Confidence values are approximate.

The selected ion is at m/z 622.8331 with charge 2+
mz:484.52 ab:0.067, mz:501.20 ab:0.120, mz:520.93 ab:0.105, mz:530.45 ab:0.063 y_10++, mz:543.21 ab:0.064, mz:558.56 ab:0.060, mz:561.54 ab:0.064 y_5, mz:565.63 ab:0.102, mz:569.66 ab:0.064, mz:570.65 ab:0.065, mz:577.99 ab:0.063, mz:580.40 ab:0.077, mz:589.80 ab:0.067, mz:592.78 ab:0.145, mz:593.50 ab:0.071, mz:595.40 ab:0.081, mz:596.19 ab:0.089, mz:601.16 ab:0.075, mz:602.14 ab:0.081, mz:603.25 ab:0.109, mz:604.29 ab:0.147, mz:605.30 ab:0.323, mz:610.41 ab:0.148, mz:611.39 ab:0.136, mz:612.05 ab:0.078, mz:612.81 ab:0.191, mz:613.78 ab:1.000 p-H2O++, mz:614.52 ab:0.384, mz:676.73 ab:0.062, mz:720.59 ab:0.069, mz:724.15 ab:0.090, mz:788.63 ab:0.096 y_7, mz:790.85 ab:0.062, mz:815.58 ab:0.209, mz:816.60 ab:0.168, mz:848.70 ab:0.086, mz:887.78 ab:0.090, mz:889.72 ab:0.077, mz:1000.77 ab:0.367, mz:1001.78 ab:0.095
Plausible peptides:
1. NAATVNLSEGLR [90%]
Modified residues: none; Formula: C51H89N17O19; Precursor error: -0.3 ppm; Cleavages seen: 3 of 11; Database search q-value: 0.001; Order not shown by the fragments: N1-A2, A3-V5, N6-L7, S8-R12

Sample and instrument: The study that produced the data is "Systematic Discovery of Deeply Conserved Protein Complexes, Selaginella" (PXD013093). Species: Selaginella moellendorffii. Recorded for this sample: run type: fraction series; material: green tissue; extract: native protein extract, size exclusion chromatography; fraction: SEC fraction 12. For digestion, trypsin was used. Acquisition was done on Orbitrap Fusion Lumos. The fragment scans are low resolution (about ±0.5 m/z).